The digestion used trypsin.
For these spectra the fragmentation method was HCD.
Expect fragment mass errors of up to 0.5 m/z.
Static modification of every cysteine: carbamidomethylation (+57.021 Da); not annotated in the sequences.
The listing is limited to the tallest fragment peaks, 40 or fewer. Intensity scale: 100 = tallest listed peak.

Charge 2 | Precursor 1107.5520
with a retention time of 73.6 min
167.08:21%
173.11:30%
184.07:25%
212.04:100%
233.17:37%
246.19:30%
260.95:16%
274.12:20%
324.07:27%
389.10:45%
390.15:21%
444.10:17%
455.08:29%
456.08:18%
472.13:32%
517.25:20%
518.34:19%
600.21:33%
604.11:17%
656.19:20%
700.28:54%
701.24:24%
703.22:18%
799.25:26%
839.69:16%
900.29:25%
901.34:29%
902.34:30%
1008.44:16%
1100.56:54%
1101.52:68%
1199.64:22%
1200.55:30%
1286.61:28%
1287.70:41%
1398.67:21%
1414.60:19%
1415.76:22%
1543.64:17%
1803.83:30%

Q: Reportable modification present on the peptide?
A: The answer is no.

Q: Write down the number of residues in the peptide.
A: Length: 19 residues.

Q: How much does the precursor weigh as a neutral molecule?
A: The m/z less the proton mass (1.00728), all multiplied by 2, is 2213.089 Da.

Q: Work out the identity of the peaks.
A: 173.11 a2, 184.07 b2-17, 246.19 y2, 600.21 y10^2, 700.28 y5, 701.24 y5 M+1, 799.25 y6, 900.29 y7, 902.34 y15^2, 1100.56 y9, 1199.64 y10, 1286.61 y11, 1398.67 b13-17, 1414.60 y12, 1415.76 b13

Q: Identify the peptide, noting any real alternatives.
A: SLPNPYQQSVSLTVCYMVK
Probability: 0.99

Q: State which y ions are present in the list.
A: y2, y5, y6, y7, y9, y10, y11, y12 and y15.

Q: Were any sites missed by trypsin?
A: No.